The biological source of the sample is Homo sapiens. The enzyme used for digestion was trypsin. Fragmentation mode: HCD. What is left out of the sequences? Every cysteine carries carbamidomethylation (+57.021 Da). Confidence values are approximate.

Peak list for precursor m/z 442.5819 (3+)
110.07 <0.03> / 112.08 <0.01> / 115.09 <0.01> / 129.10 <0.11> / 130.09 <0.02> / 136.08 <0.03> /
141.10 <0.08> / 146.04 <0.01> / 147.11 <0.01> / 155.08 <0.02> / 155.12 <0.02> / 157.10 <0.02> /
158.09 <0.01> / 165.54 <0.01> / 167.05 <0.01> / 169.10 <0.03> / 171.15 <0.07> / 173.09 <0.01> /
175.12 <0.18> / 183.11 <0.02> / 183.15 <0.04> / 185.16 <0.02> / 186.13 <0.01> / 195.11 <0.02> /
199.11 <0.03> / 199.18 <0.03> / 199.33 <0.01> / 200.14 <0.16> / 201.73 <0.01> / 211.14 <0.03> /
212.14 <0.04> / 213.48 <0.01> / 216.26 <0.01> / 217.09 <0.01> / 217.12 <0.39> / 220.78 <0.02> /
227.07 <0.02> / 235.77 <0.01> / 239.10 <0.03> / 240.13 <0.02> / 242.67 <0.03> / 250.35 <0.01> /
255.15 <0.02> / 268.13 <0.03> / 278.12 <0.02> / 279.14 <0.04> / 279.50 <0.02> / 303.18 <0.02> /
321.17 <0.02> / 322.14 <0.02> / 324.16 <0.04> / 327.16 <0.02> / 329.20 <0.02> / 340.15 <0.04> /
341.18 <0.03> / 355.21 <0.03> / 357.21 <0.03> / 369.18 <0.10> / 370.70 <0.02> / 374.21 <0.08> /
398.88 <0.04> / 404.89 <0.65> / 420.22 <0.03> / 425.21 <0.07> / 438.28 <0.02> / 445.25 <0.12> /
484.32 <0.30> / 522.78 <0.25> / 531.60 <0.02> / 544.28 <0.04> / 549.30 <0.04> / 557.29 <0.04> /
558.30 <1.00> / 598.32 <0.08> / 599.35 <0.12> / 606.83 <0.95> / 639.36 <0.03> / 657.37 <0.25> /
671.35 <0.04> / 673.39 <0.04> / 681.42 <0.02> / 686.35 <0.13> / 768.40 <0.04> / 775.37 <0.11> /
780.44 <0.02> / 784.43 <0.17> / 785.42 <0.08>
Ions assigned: int PA-CO at 141.10 | y(1)-NH3 at 158.09 | int PA at 169.10 | y(1) at 175.12 | a(2) at 183.15 | b(2) at 211.14 | y(5)-NH3(2+) at 279.14 | y(2) at 303.18 | y(3) at 374.21 | y(12)(3+) at 404.89 | y(4) at 445.25 | y(10)(2+) at 522.78 | y(11)-H2O(2+) at 549.30 | y(11)(2+) at 558.30 | y(12)-NH3(2+) at 598.32 | y(12)(2+) at 606.83 | y(8) at 775.37
Leading candidate: LPALRGSGEAAQR (confidence 99%)
Mods: none
Intensity explained: 53%
Protein: Deoxyribonuclease-2-alpha (DNASE2, O00115)
Location: 35-47
Observed mass: 1324.724 Da